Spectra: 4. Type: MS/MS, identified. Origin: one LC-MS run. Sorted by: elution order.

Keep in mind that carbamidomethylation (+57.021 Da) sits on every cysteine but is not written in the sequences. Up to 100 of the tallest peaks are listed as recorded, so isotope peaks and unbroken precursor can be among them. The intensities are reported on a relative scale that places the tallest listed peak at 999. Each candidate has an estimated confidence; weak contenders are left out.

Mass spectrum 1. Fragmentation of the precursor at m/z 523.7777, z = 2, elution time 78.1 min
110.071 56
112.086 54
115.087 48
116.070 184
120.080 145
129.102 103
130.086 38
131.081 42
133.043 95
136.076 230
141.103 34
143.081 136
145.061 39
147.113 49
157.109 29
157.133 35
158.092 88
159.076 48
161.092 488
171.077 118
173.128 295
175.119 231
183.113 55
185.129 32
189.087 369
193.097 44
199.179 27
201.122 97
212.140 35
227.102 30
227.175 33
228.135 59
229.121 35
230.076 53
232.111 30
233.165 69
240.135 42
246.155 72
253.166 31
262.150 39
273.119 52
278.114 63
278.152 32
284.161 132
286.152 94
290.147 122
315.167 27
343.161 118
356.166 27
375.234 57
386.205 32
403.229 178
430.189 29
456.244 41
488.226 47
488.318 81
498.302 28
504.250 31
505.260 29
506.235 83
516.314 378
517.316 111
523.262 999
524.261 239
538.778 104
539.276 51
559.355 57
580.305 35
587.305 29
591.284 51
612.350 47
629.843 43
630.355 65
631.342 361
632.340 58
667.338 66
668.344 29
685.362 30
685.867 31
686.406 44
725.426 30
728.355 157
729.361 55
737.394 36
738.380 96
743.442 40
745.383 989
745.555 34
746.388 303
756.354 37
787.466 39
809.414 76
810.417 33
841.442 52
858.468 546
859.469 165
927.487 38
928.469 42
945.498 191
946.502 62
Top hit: TSLNDLLRD
Confidence: very high
Other candidates: n/a
Intensity explained: 54% | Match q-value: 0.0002 | Protein: 2,3,4,5-tetrahydropyridine-2,6-dicarboxylate N-succinyltransferase (dapD, Q1LNH0) | Protein positions: 266-274 | Species: Cupriavidus metallidurans
Matched peaks:
290.147  y2
403.229  y3
516.314  y4
631.342  y5
745.383  y6
858.468  y7
945.498  y8
189.087  b2
273.119  y2-NH3
386.205  y3-NH3
498.302  y4-H2O
728.355  y6-NH3
841.442  y7-NH3
927.487  y8-H2O
928.469  y8-NH3
171.077  b2-H2O
284.161  b3-H2O
161.092  a2
173.128  int SL-CO
183.113  int SL-H2O
199.179  int LL-CO
201.122  int SL
227.175  int LL
228.135  int LN
230.076  int ND
315.167  int SLN
343.161  int LND
456.244  int LNDL
112.086  imm(R-NH3)
517.316  y4 iso1
632.340  y5 iso1
729.361  y6-NH3 iso1
746.388  y6 iso1
859.469  y7 iso1
946.502  y8 iso1
Probable co-eluting peptide: ASDAGVCVAASYLER, 3+, precursor 523.58. Ions: b2 159.076, y1 175.119, y4 580.305, y5 667.338, y6 738.380, y7 809.414

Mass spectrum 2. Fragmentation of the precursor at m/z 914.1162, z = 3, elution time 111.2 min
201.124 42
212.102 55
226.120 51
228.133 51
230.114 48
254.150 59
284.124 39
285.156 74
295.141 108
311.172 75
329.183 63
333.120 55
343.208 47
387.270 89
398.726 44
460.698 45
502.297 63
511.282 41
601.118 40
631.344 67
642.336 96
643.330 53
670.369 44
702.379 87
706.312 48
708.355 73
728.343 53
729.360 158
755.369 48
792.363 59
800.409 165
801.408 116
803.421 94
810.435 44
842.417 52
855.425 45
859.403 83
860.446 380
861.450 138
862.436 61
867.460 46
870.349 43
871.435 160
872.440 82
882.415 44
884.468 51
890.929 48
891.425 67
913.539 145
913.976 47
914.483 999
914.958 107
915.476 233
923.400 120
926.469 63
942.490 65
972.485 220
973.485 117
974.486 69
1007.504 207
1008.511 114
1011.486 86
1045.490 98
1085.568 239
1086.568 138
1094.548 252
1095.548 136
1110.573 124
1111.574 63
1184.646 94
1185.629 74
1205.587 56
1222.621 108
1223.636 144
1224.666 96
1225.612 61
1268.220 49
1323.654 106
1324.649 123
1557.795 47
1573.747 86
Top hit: AVGTIVESANPGASYTQSFGTAEDLVR
Confidence: very high
Other candidates: n/a
Intensity explained: 33% | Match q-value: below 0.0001 | Protein: Transcriptional regulator, GntR family (Rmet_4416, Q1LEZ5) | Protein positions: 75-101 | Species: Cupriavidus metallidurans
Matched peaks:
387.270  y3
502.297  y4
631.344  y5
702.379  y6
803.421  y7
860.446  y8
1007.504  y9
1094.548  y10
1222.621  y11
1323.654  y12
1573.747  y14
228.133  b3
329.183  b4
670.369  b7
942.490  b10
1205.587  y11-NH3
842.417  y16-H2O++
890.929  y17-H2O++
891.425  y17-NH3++
311.172  b4-H2O
810.435  b9-H2O
212.102  int GTA-H2O
226.120  int PGA
230.114  int GTA
861.450  y8 iso1
1008.511  y9 iso1
1095.548  y10 iso1
1324.649  y12 iso1
Probable co-eluting peptide: AGVKPDQVSEVIM[Oxidation]GQVLTAASGQNPAR, 3+, precursor 913.81. Ions: y3 343.208, y7 729.360, y9 871.435, y10 972.485, y11 1085.568, b11 1110.573

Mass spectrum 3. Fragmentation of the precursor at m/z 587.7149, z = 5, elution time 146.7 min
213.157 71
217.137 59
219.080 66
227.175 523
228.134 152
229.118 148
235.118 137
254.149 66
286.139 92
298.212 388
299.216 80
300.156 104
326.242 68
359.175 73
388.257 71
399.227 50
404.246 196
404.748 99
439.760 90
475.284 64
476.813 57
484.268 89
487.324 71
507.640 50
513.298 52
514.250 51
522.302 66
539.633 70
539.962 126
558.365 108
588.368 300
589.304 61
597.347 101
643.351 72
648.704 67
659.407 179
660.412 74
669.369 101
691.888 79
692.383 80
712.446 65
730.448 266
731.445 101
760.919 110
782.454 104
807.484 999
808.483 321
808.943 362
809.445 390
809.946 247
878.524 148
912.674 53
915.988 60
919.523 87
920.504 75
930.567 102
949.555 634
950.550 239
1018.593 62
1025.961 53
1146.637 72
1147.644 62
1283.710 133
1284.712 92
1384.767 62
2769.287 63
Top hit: VEVGELFSMLNVPHVHQVHLFYLAR
Confidence: high
Other candidates: n/a
Intensity explained: 24% | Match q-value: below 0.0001 | Protein: NUDIX hydrolase (Rmet_1217, Q1LP23) | Protein positions: 94-118 | Species: Cupriavidus metallidurans
Matched peaks:
522.302  y4
669.369  y5
782.454  y6
919.523  y7
1018.593  y8
1146.637  y9
1283.710  y10
691.888  y11++
808.943  y13++
539.633  y13+++
229.118  b2
514.250  b5
539.962  y13+++ iso1
809.445  y13++ iso1
809.946  y13++ iso2
1147.644  y9 iso1
1284.712  y10 iso1

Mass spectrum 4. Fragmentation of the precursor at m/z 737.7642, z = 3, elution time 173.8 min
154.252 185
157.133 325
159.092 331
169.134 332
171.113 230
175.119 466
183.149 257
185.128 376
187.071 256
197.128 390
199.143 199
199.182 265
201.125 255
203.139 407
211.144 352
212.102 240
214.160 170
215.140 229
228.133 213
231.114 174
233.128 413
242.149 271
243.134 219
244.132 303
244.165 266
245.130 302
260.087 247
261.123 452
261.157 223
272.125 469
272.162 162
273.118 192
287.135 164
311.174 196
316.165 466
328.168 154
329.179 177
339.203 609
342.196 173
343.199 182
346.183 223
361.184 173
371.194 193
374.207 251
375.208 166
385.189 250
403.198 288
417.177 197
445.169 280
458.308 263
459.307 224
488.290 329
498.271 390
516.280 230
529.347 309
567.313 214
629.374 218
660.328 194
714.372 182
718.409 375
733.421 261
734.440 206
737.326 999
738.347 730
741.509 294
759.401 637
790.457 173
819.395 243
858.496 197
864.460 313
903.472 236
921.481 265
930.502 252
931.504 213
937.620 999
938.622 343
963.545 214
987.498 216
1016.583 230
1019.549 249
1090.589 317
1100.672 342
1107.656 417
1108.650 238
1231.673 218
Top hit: IAIMMPNVLQYPVVLAAVLR
Confidence: high
Other candidates: n/a
Intensity explained: 14% | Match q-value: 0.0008 | Protein: Long-chain-fatty-acid--CoA ligase (fadD, Q1LIK6) | Protein positions: 76-95 | Species: Cupriavidus metallidurans
Matched peaks:
175.119  y1
458.308  y4
529.347  y5
937.620  y9
1100.672  y10
185.128  b2
157.133  a2
938.622  y9 iso1

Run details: Origin (species): Cupriavidus metallidurans CH34. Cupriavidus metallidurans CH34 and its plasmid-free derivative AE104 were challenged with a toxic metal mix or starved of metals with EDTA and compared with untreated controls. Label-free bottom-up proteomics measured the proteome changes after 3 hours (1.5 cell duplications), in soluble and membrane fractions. Sample conditions: medium: Tris-buffered mineral salt medium with sodium gluconate. Cleaved with trypsin. Fragmentation: HCD; instrument: Orbitrap Exploris 480.